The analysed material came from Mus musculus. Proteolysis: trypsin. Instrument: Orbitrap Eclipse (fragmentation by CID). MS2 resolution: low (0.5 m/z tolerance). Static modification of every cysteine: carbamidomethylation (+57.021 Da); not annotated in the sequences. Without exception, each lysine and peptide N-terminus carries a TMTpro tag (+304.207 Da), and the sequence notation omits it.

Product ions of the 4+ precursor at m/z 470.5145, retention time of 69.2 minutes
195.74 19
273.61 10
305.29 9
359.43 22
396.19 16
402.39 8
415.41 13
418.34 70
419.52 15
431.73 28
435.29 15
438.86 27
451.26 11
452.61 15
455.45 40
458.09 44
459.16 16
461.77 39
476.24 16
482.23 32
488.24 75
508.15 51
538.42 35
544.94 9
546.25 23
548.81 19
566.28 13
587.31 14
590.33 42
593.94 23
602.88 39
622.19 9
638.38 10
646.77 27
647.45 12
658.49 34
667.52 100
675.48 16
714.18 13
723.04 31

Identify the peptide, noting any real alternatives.
1. IQEETHHLVEAIR [confident]

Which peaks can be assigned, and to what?
y4 488.24 | y5 587.31 | y9++ 538.42 | y10++ 602.88 | y11++ 667.52 | b1 418.34 | b2 546.25 | b3 675.48 | b7++ 590.33 | b8++ 646.77 | y3 or y9+++ 359.43

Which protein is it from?
Cytochrome P450 2J5 (Cyp2j5, O54749), residues 159 to 171.

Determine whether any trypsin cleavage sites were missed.
None present.

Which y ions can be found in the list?
y4, y5, y9, y10 and y11.